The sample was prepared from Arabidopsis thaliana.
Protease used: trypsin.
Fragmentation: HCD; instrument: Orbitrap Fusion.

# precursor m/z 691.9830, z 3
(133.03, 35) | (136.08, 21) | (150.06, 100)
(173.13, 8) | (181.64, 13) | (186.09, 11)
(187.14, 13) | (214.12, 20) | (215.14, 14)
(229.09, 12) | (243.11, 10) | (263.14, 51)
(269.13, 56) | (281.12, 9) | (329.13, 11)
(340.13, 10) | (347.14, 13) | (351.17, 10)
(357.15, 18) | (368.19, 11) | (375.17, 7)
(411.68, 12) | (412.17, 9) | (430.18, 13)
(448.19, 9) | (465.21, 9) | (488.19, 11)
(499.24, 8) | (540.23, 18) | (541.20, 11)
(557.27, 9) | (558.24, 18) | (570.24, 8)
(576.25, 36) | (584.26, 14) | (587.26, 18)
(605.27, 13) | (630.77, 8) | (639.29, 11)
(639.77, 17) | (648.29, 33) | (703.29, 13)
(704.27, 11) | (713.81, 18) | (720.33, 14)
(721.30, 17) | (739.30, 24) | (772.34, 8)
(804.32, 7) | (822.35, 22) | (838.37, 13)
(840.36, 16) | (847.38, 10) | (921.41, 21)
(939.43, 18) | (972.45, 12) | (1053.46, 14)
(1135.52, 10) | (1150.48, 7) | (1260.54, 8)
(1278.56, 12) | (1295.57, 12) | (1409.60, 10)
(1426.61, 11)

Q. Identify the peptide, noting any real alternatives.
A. MGGTTQYTVNNQMVNATLM, 99%

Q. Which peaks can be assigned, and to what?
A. y1+ (150.06) | y2+ (263.14) | b6+ (576.25) | b7+ (739.30) | b8-H2O+ (822.35) | imm. Y (136.08) | b9-H2O+ (921.41) | internal VN (214.12) | b9+ (939.43) | b6-H2O+ (558.24) | internal NNQ (357.15) | b7-H2O+ (721.30) | b8+ (840.36) | b10+ (1053.46) | internal TL (215.14) | internal TL-CO (187.14) | b5-H2O+ (430.18) | b4+ (347.14) | b12+ (1295.57) | b12-NH3+ (1278.56) | internal NN (229.09) | b13+ (1426.61) | internal NA (186.09) | b4-H2O+ (329.13) | internal NNQM (488.19) | internal NQ (243.11) | y10+ (1135.52) | b13-NH3+ (1409.60) | b5+ (448.19) | b11-NH3+ (1150.48)

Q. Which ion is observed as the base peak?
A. What appears at m/z 150.06 is y1+, namely the last residue (M), charge 1+.

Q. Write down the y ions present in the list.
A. y1, y2 and y10.

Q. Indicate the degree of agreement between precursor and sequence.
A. Referenced to the computed m/z of 691.9849, the error is -2.8 ppm.

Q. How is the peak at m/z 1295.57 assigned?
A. For m/z 1295.57, the assignment is b12+: the first 12 residues (MGGTTQYTVNNQ), charge 1+.